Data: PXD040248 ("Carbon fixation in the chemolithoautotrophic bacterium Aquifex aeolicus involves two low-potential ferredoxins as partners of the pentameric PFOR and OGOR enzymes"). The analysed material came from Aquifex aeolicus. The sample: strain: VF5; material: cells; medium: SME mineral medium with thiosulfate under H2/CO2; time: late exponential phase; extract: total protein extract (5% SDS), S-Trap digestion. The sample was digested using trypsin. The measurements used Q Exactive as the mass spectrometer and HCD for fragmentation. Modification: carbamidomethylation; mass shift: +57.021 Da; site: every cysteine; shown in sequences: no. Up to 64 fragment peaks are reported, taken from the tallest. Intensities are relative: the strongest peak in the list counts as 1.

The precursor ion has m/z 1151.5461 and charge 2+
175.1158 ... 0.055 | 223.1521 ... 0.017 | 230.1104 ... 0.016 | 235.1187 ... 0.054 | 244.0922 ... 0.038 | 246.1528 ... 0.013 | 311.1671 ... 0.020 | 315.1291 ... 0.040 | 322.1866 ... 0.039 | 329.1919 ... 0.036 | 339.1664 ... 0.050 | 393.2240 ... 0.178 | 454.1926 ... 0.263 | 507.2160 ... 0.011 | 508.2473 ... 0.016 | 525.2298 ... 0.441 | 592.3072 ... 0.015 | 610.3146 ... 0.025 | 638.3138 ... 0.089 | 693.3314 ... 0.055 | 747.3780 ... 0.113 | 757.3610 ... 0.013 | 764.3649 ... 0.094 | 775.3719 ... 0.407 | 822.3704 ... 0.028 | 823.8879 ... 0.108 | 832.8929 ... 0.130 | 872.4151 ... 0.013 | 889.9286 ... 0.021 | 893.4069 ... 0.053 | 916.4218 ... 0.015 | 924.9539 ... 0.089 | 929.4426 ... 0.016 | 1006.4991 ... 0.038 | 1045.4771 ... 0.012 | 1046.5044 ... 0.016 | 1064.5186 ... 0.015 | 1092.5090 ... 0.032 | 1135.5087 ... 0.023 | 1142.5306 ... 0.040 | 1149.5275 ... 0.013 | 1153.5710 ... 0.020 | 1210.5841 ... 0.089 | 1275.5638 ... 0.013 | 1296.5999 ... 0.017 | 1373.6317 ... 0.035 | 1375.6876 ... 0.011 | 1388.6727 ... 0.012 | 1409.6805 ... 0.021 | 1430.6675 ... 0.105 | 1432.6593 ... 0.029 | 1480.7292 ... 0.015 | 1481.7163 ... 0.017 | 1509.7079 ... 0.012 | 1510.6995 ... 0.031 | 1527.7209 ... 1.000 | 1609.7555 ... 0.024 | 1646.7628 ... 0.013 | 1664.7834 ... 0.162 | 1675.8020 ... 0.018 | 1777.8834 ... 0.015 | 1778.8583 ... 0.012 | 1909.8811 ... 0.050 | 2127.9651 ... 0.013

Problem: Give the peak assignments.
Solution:
  175.1158 y1
  246.1528 y2
  393.2240 y3
  508.2473 y4
  693.3314 y6
  822.3704 y7
  893.4069 y8
  1006.4991 y9
  1153.5710 y10
  1210.5841 y11
  1373.6317 y12
  1430.6675 y13
  1527.7209 y14
  764.3649 y14++
  1664.7834 y15
  832.8929 y15++
  1777.8834 y16
  924.9539 y17++
  1046.5044 y20++
  339.1664 b4
  454.1926 b5
  525.2298 b6
  638.3138 b7
  775.3719 b8
  872.4151 b9
  929.4426 b10
  1092.5090 b11
  1149.5275 b12
  1296.5999 b13
  1409.6805 b14
  1480.7292 b15
  1609.7555 b16
  1909.8811 b19
  2127.9651 b21
  1509.7079 y14-H2O
  1510.6995 y14-NH3
  1646.7628 y15-H2O
  823.8879 y15-H2O++
  507.2160 b6-H2O
  757.3610 b8-H2O
  610.3146 a7
  747.3780 a8
  1064.5186 a11
  1142.5306 p-H2O++
  235.1187 int. HP
  244.0922 int. EN
  315.1291 int. AEN
  322.1866 int. AIH

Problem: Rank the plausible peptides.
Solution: (pyro)-QVGADAIHPGYGFLAENADFAR
Conf.: 99%

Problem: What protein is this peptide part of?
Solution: Biotin carboxylase (accC2, O67449), residues 71 to 92.

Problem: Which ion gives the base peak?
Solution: What appears at m/z 1527.7209 is y14, namely the last 14 residues (PGYGFLAENADFAR), charge 1+.